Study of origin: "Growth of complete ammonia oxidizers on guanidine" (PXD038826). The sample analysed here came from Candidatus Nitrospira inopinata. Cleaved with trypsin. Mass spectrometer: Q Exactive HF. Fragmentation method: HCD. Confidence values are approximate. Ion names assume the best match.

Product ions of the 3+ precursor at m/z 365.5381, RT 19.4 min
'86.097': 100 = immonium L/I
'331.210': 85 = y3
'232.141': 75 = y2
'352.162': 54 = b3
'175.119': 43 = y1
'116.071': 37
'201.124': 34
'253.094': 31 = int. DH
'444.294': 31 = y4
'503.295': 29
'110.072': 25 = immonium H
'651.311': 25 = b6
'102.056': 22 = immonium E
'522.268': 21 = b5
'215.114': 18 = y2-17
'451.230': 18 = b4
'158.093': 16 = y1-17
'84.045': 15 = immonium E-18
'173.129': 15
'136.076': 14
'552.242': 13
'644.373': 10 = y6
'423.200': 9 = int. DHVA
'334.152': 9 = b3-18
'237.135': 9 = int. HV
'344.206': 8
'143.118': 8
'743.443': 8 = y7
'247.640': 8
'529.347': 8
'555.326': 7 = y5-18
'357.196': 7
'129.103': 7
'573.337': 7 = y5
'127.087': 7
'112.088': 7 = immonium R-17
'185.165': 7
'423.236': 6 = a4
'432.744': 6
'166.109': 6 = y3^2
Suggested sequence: VDHVAELVGR
Probability: 0.99
Alternatives: none in contention
Modified residues: none
Elemental formula: C47H79N15O15
Error: +4.1 ppm
Bond coverage: 7 of 9
Order not fixed by the main ion series: V1-H3